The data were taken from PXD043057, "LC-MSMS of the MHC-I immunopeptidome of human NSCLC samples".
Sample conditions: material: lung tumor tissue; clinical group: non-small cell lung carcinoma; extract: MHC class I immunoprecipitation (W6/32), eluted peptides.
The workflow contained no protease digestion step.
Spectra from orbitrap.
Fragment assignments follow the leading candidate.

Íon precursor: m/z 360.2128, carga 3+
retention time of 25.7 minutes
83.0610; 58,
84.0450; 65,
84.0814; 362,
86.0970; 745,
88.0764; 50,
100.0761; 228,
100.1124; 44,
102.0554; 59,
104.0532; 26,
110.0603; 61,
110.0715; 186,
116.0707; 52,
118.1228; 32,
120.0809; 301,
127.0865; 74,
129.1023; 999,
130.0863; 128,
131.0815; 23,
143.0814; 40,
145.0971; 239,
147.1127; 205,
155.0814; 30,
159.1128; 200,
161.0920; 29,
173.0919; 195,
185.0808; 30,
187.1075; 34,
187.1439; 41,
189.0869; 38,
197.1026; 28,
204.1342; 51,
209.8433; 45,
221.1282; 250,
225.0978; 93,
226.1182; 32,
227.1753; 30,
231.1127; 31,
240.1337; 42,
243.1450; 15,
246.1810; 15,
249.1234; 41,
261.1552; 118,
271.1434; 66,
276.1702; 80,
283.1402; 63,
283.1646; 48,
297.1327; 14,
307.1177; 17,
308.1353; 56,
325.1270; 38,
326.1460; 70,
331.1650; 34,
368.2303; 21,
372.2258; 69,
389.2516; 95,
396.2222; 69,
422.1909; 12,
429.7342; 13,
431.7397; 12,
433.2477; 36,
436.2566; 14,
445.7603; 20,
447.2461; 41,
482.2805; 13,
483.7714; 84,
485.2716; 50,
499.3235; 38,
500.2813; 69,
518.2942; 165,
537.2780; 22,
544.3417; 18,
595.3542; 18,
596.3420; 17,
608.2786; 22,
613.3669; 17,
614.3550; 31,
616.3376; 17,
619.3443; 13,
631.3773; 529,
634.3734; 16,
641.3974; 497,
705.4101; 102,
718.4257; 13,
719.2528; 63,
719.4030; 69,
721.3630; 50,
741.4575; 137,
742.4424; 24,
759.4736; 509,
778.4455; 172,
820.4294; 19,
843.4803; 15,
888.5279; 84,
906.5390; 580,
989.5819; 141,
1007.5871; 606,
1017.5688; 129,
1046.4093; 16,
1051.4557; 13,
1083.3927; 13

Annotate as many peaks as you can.
147.1127  y1
261.1552  y2
131.0815  y2++
389.2516  y3
518.2942  y4
631.3773  y5
759.4736  y6
906.5390  y7
1007.5871  y8
173.0919  b2
129.1023  y1-H2O
130.0863  y1-NH3
243.1450  y2-H2O
372.2258  y3-NH3
500.2813  y4-H2O
613.3669  y5-H2O
614.3550  y5-NH3
741.4575  y6-H2O
742.4424  y6-NH3
888.5279  y7-H2O
989.5819  y8-H2O
155.0814  b2-H2O
145.0971  a2
221.1282  int TF-CO
231.1127  int TF-H2O
249.1234  int TF
276.1702  int FK
485.2716  int LEKN
499.3235  int KLEK
84.0450  Imm-E-H2O
84.0814  Imm-K-NH3
86.0970  Imm-L/I
102.0554  Imm-E
120.0809  Imm-F

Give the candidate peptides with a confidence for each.
ATFKLEKNK (99%)

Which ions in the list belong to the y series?
y1, y2, y3, y4, y5, y6, y7 and y8.

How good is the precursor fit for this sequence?
Referenced to the computed m/z of 360.2134, the error is -1.5 ppm.

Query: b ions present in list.
b2.